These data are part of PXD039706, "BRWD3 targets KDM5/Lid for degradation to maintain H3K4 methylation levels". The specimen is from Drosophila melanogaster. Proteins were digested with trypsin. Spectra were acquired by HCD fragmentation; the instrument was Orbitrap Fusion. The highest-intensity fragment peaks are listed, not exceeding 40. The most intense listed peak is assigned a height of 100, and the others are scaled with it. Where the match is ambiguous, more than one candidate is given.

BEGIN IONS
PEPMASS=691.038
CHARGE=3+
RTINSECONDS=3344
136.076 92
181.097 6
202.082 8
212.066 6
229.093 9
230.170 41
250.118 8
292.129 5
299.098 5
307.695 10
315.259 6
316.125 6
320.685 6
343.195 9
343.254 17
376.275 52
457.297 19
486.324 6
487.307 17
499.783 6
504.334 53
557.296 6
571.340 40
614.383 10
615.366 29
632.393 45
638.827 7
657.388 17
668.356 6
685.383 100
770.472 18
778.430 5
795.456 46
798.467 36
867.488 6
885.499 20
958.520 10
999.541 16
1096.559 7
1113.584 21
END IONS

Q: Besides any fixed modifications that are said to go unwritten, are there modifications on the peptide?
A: Yes, it is modified: a TMT 6/10/11-plex tag on the N-terminus and a TMT 6/10/11-plex tag on K13.

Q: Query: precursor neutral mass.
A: 2070.092 Da = 3 × (m/z − 1.00728).

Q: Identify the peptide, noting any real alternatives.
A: [TMT6plex]-LNNNISNNYYQQK[TMT6plex]
Confidence: 0.99

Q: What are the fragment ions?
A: 685.38 b4, 136.08 immonium Y, 504.33 y2, 376.28 y1, 795.46 y4, 632.39 y3, 230.17 whole tag, 571.34 b3, 798.47 b5, 615.37 y3-NH3, 1113.58 b8, 885.50 b6, 457.30 b2, 770.47 a5, 343.25 b1, 657.39 a4, 487.31 y2-NH3, 999.54 b7, 614.38 y3-H2O, 958.52 y5, 229.09 internal NN, 202.08 internal SN, 1096.56 b8-NH3, 668.36 b4-NH3, 867.49 b6-H2O, 315.26 a1, 316.13 internal SNN, 486.32 y2-H2O, 778.43 y4-NH3, 292.13 internal YQ

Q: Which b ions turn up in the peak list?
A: b1, b2, b3, b4, b5, b6, b7 and b8.

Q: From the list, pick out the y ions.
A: y1, y2, y3, y4 and y5.